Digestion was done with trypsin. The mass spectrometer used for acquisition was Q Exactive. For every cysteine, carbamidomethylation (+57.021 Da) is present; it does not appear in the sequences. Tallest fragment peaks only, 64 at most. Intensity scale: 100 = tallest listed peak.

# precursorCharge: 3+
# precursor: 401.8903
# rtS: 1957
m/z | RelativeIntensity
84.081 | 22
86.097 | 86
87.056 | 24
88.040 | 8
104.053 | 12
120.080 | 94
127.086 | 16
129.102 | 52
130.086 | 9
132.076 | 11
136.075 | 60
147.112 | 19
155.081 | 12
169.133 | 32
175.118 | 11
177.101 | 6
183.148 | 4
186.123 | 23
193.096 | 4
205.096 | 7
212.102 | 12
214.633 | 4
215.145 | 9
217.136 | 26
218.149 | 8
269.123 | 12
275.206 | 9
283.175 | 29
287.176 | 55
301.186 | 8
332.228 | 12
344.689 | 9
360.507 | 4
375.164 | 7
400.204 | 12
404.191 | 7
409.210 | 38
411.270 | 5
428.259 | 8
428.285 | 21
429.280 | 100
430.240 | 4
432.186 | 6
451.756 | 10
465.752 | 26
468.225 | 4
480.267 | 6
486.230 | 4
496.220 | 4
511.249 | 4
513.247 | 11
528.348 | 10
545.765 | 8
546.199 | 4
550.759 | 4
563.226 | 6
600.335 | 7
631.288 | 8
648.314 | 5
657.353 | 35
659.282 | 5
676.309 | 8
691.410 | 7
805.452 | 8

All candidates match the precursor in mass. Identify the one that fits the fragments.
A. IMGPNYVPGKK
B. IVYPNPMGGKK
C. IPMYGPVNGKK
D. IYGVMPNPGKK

A fits best. The counts of b and y ions that match are 12 for A, 3 for B, 3 for C and 5 for D.

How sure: 0.99
Assigned peaks: 429.280 -> y4, 86.097 -> immonium L/I, 136.075 -> immonium Y, 129.102 -> y1-H2O, 283.175 -> int(PGK), 217.136 -> a2, 87.056 -> immonium N, 84.081 -> immonium K-NH3, 147.112 -> y1, 269.123 -> int(GPN), 104.053 -> immonium M, 332.228 -> y3, 513.247 -> b5, 451.756 -> y8++, 528.348 -> y5, 215.145 -> y4++, 275.206 -> y2, 130.086 -> y1-NH3, 805.452 -> y7, 676.309 -> b6, 375.164 -> int(PNY), 691.410 -> y6, 432.186 -> int(GPNY), 480.267 -> y9++, 411.270 -> y4-H2O, 648.314 -> a6, 659.282 -> b6-NH3, 496.220 -> b5-NH3